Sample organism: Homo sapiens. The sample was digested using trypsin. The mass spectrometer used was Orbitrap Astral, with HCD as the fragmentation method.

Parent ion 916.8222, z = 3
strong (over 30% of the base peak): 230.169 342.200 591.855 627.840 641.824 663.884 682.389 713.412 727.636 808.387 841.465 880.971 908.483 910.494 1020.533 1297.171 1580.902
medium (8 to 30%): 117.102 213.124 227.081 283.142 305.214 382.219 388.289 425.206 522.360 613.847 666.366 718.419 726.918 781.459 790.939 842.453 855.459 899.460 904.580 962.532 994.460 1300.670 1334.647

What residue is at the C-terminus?
K, lysine.

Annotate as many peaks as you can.
mz,ion
522.36,y2
682.39,y3
781.46,y4
910.49,y5
627.84,b6 2+
726.92,b8 2+
1580.90,b9
790.94,b9 2+
855.46,b10 2+
305.21,cleaved tag

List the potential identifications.
(+304.21)-SK(+304.21)EDGEVVQEEEVC(+57.02)AK(+304.21)
Confidence: 99%

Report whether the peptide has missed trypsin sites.
The chain stayed uncut after K2, which makes 1.

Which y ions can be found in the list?
y2, y3, y4 and y5.

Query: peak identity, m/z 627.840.
m/z 627.840 is due to b6 2+, that is, the first 6 residues (SKEDGE), charge 2+.